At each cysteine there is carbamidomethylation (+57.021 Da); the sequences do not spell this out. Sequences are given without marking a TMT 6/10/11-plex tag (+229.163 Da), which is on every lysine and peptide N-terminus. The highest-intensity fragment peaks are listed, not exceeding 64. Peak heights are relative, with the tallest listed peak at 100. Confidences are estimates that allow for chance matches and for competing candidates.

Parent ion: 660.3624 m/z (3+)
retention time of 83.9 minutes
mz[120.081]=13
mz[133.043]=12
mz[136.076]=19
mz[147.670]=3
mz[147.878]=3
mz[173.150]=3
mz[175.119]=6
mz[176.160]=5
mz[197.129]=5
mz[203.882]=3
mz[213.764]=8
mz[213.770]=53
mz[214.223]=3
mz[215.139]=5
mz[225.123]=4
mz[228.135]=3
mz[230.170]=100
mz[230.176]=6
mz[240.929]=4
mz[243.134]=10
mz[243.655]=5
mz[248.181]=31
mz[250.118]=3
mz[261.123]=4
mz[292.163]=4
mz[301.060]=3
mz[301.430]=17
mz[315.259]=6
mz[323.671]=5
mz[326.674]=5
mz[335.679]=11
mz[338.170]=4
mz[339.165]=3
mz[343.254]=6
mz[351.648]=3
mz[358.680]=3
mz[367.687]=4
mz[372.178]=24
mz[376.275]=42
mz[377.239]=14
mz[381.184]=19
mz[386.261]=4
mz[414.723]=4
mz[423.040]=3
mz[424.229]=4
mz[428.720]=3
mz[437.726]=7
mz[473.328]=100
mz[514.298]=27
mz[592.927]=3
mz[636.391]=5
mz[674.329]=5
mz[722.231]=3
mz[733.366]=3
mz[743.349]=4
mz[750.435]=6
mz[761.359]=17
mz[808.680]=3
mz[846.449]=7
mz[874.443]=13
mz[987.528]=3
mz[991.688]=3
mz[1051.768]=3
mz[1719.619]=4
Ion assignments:
mz,ion
376.275,y1
473.328,y2
636.391,y3
750.435,y4
377.239,b1
514.298,b2
674.329,b3
761.359,b4
381.184,b4(2+)
874.443,b5
437.726,b5(2+)
987.528,b6
743.349,b4-H2O
372.178,b4-H2O(2+)
428.720,b5-H2O(2+)
733.366,a4
846.449,a5
215.139,int(LE-CO)
225.123,int(LE-H2O)
228.135,int(LN)
243.134,int(LE)
261.123,int(YP)
120.081,immonium F
133.043,immonium C(cam)
136.076,immonium Y
230.170,intact tag
Candidate: FHCSLLELNYPK (0.90)
Formula: C86[13C]8H145N19[15N]2O23S
Monoisotopic mass: 1978.0752 Da
Mass error: -5.0 ppm
Explained intensity: 65%
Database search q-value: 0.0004
From protein: Alpha-N-acetylgalactosaminidase (Naga, Q9QWR8)
Position in protein: 351-362
Species: Mus musculus
Precursor neutral mass: 1978.065 Da

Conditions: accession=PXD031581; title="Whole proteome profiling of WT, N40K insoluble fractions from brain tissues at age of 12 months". Species of origin: Mus musculus. Hippocampus extracted with RIPA; insoluble pellet in 8 M urea/2% SDS, in-gel digestion, TMT labeling, basic pH RP-HPLC into 80 fractions, 2.5 h C18 nanoLC gradient, Q Exactive HF data-dependent MS/MS. The sample: run type: fraction series; material: hippocampus; time: 12 months of age; extract: RIPA-insoluble fraction (8 M urea, 2% SDS); tmt mix: wild type and N40K transgenic; fraction: 30. Digest: trypsin. Acquisition: HCD on Q Exactive HF.